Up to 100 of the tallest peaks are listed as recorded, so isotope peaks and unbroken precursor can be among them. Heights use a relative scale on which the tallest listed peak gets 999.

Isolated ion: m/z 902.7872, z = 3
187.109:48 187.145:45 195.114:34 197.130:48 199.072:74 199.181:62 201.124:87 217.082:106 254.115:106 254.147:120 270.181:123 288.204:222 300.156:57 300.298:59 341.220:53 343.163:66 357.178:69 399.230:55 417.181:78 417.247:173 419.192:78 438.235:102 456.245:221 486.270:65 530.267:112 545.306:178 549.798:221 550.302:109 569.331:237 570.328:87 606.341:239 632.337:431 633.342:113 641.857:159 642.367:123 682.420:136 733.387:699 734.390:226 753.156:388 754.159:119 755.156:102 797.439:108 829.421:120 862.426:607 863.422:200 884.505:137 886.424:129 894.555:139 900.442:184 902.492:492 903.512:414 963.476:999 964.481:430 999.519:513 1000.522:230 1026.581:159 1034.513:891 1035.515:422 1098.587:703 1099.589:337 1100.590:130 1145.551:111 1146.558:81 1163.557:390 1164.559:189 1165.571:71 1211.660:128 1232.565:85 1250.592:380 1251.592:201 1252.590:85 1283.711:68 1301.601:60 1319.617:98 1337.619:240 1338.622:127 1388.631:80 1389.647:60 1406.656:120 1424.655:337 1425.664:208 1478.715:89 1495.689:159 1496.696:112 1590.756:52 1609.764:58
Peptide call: LGVADIIDCVVLASSSEATETSQELR, probability 99%
PTMs: none; Explained intensity: 73%; Backbone bonds with an ion: 22 of 25; From protein: NFATC2-interacting protein (Nfatc2ip, O09130); Position in protein: 317-342; Measured neutral mass: 2705.340 Da; Residues the ladder does not order: L1-V3, L25-R26
Explained peaks: 199.07 = internal-SE-H2O; 217.08 = internal-SE; 270.18 = b3; 288.20 = y2; 300.16 = internal-ADI; 341.22 = b4; 343.16 = internal-GVAD; 399.23 = y3-H2O; 417.18 = internal-DCVV; 417.25 = y3; 438.24 = b5-H2O; 456.25 = b5; 545.31 = y4; 569.33 = b6; 632.34 = y5; 633.34 = y5 isotope; 682.42 = b7; 733.39 = y6; 734.39 = y6 isotope; 797.44 = b8; 862.43 = y7; 863.42 = y7 isotope; 900.44 = b9; 963.48 = y8; 964.48 = y8 isotope; 999.52 = b10; 1000.52 = b10 isotope; 1034.51 = y9; 1035.52 = y9 isotope; 1098.59 = b11; 1099.59 = b11 isotope; 1100.59 = b11 2nd isotope; 1145.55 = y10-H2O; 1146.56 = y10-H2O isotope; 1163.56 = y10; 1164.56 = y10 isotope; 1165.57 = y10 2nd isotope; 1211.66 = b12; 1232.57 = y11-H2O; 1250.59 = y11; 1251.59 = y11 isotope; 1252.59 = y11 2nd isotope; 1319.62 = y12-H2O; 1337.62 = y12; 1338.62 = y12 isotope; 1406.66 = y13-H2O; 1424.66 = y13; 1425.66 = y13 isotope; 1495.69 = y14; 1496.70 = y14 isotope; 1590.76 = y15-H2O

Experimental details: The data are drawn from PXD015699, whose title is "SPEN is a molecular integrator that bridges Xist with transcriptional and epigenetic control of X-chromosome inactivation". Taxon: Mus musculus. Sample conditions: material: nuclear extract; extract: GFP-trap immunoprecipitate. The protein sample was treated with trypsin for digestion. Measured on Q Exactive HF-X (HCD).